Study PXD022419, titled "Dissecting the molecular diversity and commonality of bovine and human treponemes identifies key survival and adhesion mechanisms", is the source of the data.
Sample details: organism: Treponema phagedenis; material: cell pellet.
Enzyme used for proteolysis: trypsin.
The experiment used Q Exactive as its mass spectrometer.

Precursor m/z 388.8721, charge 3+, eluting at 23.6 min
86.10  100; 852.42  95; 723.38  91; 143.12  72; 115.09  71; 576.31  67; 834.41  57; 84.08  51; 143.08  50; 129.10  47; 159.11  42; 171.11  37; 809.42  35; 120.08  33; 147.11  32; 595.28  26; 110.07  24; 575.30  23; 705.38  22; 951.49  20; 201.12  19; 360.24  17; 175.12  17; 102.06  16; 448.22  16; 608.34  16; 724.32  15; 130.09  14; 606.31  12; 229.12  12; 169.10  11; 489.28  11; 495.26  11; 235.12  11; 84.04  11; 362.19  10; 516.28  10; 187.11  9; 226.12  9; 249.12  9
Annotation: y1 +K (147.11), y3 +GR (360.24), y4 +E (489.28), y5 +S (576.31), y6 +F (723.38), y6^2+ (362.19), y7 +E (852.42), y8 +V (951.49), b2 +AA (143.08), y1-18 (129.10), y1-17 (130.09), y7-18 (834.41), a2 (115.09), internal AV-28 (143.12), internal AV (171.11), internal VE-28 (201.12), internal VE (229.12), imm. E-18 (84.04), imm. K-17 (84.08), imm. E (102.06), imm. F (120.08)
Putative peptide: AAAVEFSEGRK 99%
Molecular formula: C50H81N15O17; Calculated mass: 1163.5935 Da; Precursor error: +0.8 ppm; Bond coverage: 8 of 10; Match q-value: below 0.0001; Residues the ladder does not order: G9-R10